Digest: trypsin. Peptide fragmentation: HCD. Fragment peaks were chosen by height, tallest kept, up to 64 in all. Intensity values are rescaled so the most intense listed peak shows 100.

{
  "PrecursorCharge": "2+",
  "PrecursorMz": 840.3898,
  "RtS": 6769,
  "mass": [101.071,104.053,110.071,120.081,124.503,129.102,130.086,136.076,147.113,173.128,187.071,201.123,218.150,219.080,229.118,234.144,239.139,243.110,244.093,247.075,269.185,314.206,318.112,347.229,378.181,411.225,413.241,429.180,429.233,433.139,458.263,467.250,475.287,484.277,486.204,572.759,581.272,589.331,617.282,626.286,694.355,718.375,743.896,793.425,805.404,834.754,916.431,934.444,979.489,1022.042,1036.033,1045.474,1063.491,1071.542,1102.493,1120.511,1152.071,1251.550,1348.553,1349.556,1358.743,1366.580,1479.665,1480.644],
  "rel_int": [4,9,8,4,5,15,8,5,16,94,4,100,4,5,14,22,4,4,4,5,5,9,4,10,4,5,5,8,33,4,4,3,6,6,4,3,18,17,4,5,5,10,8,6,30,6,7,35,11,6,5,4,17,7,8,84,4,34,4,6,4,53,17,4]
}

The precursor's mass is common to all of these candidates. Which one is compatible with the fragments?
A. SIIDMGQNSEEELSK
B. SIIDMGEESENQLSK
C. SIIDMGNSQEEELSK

Choose B, SIIDMGEESENQLSK.

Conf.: 99%
Assignments:
201.123 b2
173.128 a2
1120.511 y10
1366.580 y12
934.444 y8
1251.550 y11
429.233 b4
805.404 y7
234.144 y2
1479.665 y13
589.331 y5
1063.491 y9
147.113 y1
129.102 y1-H2O
229.118 internal-ID
718.375 y6
347.229 y3
104.053 Imm-M
314.206 b3
1102.493 y10-H2O
130.086 y1-NH3
916.431 y8-H2O
1349.556 y12-NH3
475.287 y4
219.080 internal-DM-CO
247.075 internal-DM
411.225 b4-H2O
458.263 y4-NH3
243.110 internal-NQ
1045.474 y9-H2O
244.093 internal-EN
318.112 internal-MGE
101.071 Imm-Q
433.139 internal-DMGE
187.071 internal-GE